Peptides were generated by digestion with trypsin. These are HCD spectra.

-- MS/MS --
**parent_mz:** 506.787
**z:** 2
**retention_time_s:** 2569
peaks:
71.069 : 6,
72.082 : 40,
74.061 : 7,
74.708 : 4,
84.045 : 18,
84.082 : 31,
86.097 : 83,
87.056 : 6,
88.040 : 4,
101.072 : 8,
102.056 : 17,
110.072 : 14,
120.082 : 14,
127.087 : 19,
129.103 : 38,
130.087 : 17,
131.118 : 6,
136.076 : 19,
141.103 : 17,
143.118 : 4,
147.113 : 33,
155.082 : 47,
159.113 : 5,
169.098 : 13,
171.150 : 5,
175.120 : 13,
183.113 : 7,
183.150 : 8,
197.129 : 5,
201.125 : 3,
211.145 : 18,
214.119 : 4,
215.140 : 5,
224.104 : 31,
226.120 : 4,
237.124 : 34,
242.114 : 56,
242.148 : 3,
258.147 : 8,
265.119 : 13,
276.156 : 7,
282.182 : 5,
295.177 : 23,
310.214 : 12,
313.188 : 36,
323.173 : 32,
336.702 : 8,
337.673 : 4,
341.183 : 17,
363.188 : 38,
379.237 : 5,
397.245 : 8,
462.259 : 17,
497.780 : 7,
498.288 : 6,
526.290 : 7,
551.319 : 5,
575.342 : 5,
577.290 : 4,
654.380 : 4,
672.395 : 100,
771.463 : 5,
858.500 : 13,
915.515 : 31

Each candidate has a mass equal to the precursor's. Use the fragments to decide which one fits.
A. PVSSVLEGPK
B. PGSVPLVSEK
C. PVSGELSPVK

Answer: B (PGSVPLVSEK). How many b and y ions match? 3 for A, 14 for B and 6 for C.

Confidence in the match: 0.99
Explained peaks: 72.082 is imm(V) | 84.045 is imm(E-H2O) | 84.082 is imm(K-NH3) | 86.097 is imm(L/I) | 102.056 is imm(E) | 127.087 is a2 | 129.103 is y1-H2O | 130.087 is y1-NH3 | 147.113 is y1 | 155.082 is b2 | 183.150 is int. PL-CO | 197.129 is int. VP | 211.145 is int. PL | 214.119 is a3 | 224.104 is b3-H2O | 242.114 is b3 | 258.147 is y2-H2O | 276.156 is y2 | 310.214 is int. VPL | 313.188 is a4 | 323.173 is b4-H2O | 336.702 is y6²⁺ | 341.183 is b4 | 363.188 is y3 | 397.245 is int. SVPL | 462.259 is y4 | 497.780 is precursor-H2O²⁺ | 526.290 is int. PLVSE | 551.319 is b6 | 575.342 is y5 | 654.380 is y6-H2O | 672.395 is y6 | 771.463 is y7 | 858.500 is y8 | 915.515 is y9